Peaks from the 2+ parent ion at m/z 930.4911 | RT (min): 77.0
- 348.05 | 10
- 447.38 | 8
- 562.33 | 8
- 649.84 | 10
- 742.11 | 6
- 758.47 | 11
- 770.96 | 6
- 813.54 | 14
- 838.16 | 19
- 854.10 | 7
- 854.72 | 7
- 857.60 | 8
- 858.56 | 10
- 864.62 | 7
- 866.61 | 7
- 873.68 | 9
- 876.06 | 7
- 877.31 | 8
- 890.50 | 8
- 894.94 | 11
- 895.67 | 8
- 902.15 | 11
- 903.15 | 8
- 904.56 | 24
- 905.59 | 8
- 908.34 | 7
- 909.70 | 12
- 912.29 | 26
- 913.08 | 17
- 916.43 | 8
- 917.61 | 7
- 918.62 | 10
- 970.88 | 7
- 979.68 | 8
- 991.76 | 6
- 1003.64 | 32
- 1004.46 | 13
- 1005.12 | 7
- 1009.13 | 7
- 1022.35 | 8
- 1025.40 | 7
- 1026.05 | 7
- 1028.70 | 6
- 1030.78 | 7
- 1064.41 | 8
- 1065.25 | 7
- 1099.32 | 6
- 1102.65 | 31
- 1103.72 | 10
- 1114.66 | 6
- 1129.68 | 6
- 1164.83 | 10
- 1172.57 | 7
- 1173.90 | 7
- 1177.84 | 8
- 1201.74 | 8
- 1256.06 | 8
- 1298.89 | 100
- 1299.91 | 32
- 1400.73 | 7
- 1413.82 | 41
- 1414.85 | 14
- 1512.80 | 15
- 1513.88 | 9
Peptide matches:
1. AYIVDPVVVDELSDVAR (confident, 99%)
Chemical formula: C83H134N20O28
Theoretical neutral mass: 1858.9676 Da
Error: +0.0 ppm
Intensity explained: 54%
Taxon: Butyrivibrio fibrisolvens
Measured neutral mass: 1858.968 Da
Order not fixed by the main ion series: D10-S13, D14-R17
Peak labels: b3 = 348.05, b4 = 447.38, b5 = 562.33, y12^2 = 649.84, b7 = 758.47, y15^2 = 813.54, b8 = 857.60, y16^2 = 894.94, y8 = 904.56, y8 isotope = 905.59, y9 = 1003.64, y9 isotope = 1004.46, y10 = 1102.65, y10 isotope = 1103.72, y11 = 1201.74, y12 = 1298.89, y12 isotope = 1299.91, b13 = 1400.73, y13 = 1413.82, y13 isotope = 1414.85, y14 = 1512.80, y14 isotope = 1513.88

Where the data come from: Seven gut bacterial species were grown in YCFA medium with wheat straw fiber or fructose as single cultures, pairwise cultures and four-member consortia to test how community partners reshape each species' proteome. Cell pellets and culture supernatants were profiled by GeLC-MS/MS or fractionated shotgun proteomics. Enzyme: trypsin. Fragmentation technique: CID. Low-resolution MS/MS; allow 0.5 m/z on fragment masses.